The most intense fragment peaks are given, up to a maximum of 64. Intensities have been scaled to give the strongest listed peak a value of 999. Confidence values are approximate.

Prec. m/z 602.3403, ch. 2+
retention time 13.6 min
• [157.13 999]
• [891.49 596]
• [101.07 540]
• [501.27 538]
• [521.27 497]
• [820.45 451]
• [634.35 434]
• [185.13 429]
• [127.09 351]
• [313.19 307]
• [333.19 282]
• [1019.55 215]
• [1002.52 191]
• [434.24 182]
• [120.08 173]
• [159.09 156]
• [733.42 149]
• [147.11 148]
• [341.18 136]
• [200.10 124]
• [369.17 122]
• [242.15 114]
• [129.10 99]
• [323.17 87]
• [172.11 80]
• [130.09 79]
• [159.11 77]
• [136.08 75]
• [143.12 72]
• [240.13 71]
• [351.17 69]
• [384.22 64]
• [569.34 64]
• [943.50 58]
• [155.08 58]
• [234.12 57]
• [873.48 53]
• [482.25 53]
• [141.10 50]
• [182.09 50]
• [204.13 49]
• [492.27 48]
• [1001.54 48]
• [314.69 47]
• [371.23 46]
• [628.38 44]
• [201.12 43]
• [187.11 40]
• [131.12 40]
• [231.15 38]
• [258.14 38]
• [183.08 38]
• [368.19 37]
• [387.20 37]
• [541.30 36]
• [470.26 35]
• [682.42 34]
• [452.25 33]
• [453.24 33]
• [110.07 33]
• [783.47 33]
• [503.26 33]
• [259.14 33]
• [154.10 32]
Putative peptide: ALQASVISTWK
Certainty: high
Theoretical neutral mass: 1202.6659 Da | Error: +0.1 ppm | Matched intensity: 77% | Bonds covered: 9 of 10 | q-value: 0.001 | Neutral mass: 1202.666 Da
Fragment matches:
• [157.13 999] "a2"
• [891.49 596] "y8"
• [101.07 540] "imm(Q)"
• [501.27 538] "y9-18^2+"
• [521.27 497] "y4"
• [820.45 451] "y7"
• [634.35 434] "y5"
• [185.13 429] "b2"
• [127.09 351] "?"
• [313.19 307] "b3"
• [333.19 282] "y2"
• [1019.55 215] "y9"
• [1002.52 191] "y9-17"
• [434.24 182] "y3"
• [120.08 173] "?"
• [159.09 156] "imm(W)"
• [733.42 149] "y6"
• [147.11 148] "y1"
• [341.18 136] "?"
• [200.10 124] "internal QA"
• [369.17 122] "?"
• [242.15 114] "internal LQ"
• [129.10 99] "y1-18"
• [323.17 87] "?"
• [172.11 80] "internal QA-28"
• [130.09 79] "y1-17"
• [159.11 77] "internal SV-28"
• [136.08 75] "?"
• [143.12 72] "?"
• [240.13 71] "internal ASV-18"
• [351.17 69] "?"
• [384.22 64] "b4"
• [569.34 64] "?"
• [943.50 58] "?"
• [155.08 58] "?"
• [234.12 57] "?"
• [873.48 53] "y8-18"
• [482.25 53] "?"
• [141.10 50] "?"
• [182.09 50] "?"
• [204.13 49] "?"
• [492.27 48] "?"
• [1001.54 48] "y9-18"
• [314.69 47] "?"
• [371.23 46] "internal ASVI"
• [628.38 44] "?"
• [201.12 43] "internal IS"
• [187.11 40] "internal SV"
• [131.12 40] "?"
• [231.15 38] "?"
• [258.14 38] "internal ASV"
• [183.08 38] "?"
• [368.19 37] "?"
• [387.20 37] "?"
• [541.30 36] "?"
• [470.26 35] "?"
• [682.42 34] "?"
• [452.25 33] "?"
• [453.24 33] "b5-18"
• [110.07 33] "?"
• [783.47 33] "?"
• [503.26 33] "y4-18"
• [259.14 33] "?"
• [154.10 32] "?"

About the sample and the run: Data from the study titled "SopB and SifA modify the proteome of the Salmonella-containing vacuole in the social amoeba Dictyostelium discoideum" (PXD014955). The study covers Dictyostelium discoideum and Salmonella enterica subsp. enterica serovar Typhimurium str. 14028S. The sample: fraction: gel slice 6. The peptides result from digestion with trypsin. The peptide ions were fragmented by HCD; the mass spectrometer was Q Exactive.